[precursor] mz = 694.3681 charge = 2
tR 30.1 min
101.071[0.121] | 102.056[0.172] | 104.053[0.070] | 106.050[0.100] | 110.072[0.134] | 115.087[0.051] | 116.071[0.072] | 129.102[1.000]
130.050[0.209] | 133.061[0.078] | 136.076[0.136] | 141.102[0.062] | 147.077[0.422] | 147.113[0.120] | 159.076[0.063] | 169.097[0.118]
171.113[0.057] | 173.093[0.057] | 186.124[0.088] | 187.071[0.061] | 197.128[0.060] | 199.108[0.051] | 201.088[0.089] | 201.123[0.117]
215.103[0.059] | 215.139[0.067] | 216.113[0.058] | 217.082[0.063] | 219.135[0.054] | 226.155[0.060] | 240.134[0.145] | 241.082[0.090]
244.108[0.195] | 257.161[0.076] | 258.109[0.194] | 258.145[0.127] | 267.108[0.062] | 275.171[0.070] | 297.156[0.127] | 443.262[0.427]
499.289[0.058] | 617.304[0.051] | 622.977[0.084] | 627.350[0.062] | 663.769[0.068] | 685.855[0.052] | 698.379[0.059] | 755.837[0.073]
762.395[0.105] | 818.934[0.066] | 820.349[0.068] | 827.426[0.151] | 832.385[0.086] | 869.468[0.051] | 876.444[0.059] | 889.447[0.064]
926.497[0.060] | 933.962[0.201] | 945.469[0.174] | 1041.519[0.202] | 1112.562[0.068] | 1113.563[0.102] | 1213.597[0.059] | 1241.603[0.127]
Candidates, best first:
* KGEAIDSMIPAQK, 99%
PTMs: none
Elemental formula: C59H102N16O20S
Monoisotopic mass: 1386.7177 Da
Bonds covered: 6 of 12
Precursor neutral mass: 1386.722 Da
Stretches of unproven order: K1-G2, E3-I5, D6-M8, P10-A11
Ions assigned: 147.113: y(1), 275.171: y(2), 443.262: y(4), 889.447: y(8), 186.124: b(2), 499.289: b(5), 832.385: b(8), 945.469: b(9), 1113.563: b(11), 129.102: y(1)-H2O, 257.161: y(2)-H2O, 258.145: y(2)-NH3, 169.097: b(2)-NH3, 297.156: b(3)-H2O, 685.855: precursor-NH3 2+, 258.109: int(GEA), 101.071: imm. Q, 102.056: imm. E, 104.053: imm. M

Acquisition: The biological material was derived from Siniperca chuatsi. Experimental condition: material: fermented fish (Chouguiyu); treatment: spontaneous fermentation; time: 8 days fermentation; extract: peptide extract (0.01 M HCl, ethanol deproteinised). Protease: none. Instrument used: Q Exactive HF. Fragmentation used: HCD.